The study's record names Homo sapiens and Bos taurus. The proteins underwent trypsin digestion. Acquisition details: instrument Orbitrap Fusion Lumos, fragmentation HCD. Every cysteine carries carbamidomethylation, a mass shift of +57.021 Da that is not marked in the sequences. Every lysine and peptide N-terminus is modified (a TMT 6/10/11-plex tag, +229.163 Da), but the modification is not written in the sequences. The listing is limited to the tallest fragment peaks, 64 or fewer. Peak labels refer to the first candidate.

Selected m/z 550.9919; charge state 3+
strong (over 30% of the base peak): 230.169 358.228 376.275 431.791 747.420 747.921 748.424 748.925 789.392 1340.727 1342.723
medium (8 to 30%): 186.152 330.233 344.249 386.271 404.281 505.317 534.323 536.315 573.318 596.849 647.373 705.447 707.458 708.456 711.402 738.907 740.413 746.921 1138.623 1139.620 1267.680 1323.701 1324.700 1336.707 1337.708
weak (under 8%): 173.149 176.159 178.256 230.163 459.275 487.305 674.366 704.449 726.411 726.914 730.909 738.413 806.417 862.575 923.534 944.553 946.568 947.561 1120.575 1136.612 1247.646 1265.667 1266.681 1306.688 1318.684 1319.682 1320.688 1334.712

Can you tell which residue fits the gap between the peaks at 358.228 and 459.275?
For a gap of 101.047, the match is threonine (T), with residue mass 101.048.

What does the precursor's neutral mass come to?
Take the m/z, subtract 1.00728, multiply what remains by 3, and you get 1649.954 Da.

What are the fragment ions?
376.28 -> y1 +K; 505.32 -> y2 +E; 862.58 -> y3 +K; 431.79 -> y3++; 596.85 -> y6++ +NTD; 647.37 -> y7++ +T; 358.23 -> b1 +Q; 459.28 -> b2 +T; 573.32 -> b3 +N; 674.37 -> b4 +T; 789.39 -> b5 +D; 487.31 -> y2-H2O; 330.23 -> a1; 230.17 -> tag ion

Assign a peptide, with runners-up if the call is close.
* QTNTDKEK (prob. 0.99)

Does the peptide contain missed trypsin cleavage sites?
1 left uncut: after K6.

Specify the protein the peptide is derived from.
Thyroid hormone receptor-associated protein 3 (THRAP3, Q9Y2W1, Homo sapiens), residues 364 to 371 (shared; other genes: 1).

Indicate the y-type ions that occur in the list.
y1, y2, y3, y6 and y7.